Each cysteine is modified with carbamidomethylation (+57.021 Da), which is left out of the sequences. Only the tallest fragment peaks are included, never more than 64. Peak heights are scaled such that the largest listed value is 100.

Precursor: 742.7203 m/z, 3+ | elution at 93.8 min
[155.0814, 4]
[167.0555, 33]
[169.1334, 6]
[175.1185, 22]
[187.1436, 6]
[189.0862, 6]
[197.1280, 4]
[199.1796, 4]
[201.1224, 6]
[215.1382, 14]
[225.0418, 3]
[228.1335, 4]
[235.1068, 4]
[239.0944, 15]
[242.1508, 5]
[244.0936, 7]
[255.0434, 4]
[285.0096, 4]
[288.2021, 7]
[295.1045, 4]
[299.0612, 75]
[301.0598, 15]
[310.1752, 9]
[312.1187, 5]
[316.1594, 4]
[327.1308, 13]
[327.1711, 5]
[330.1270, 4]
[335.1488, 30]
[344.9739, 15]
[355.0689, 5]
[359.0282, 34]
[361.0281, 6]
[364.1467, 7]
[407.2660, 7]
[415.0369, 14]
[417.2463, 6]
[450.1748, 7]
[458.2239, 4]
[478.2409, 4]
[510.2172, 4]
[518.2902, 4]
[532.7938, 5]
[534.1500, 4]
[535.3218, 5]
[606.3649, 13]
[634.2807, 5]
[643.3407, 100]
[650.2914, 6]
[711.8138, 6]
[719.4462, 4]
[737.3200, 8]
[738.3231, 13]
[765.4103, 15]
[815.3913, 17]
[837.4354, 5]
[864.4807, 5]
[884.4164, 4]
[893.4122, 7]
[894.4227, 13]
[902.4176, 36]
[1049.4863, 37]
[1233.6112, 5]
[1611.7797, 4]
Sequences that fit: {"LTDQPPLVQAIFSGDPEEIR via the M+1 peak": 0.90}
Modified residues: none | Theoretical neutral mass: 2224.1376 Da | Matched intensity: 39% | Source protein: Serine/threonine-protein phosphatase 6 regulatory ankyrin repeat subunit B (ANKRD44, Q8N8A2) | Protein positions: 6-25 | Protein's organism: Homo sapiens | Observed mass: 2225.139 Da (M+1 peak) | Residues the ladder does not order: L1-T2, D3-Q4, P5-L7, A10-I11, G14-D15, P16-E17
Ion assignments: y1+ 175.1185, a2+ 187.1436, b2-H2O+ 197.1280, b2+ 215.1382, y2+ 288.2021, int(PPLV) 407.2660, y3+ 417.2463, b4+ 458.2239, int(PPLVQ) 535.3218, y5+ 643.3407, b7+ 765.4103, y7+ 815.3913, b8+ 864.4807, y8-H2O+ 884.4164, y8+ 902.4176, y9+ 1049.4863, y11+ 1233.6112

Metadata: This sample is of Homo sapiens origin. The sample: clinical group: rheumatoid arthritis; material: CD4+ T cells; treatment: tocilizumab; time: 4 months; method: LC-MS/MS Q Exactive. Proteins were subjected to digestion with trypsin. The peptide ions were fragmented by HCD.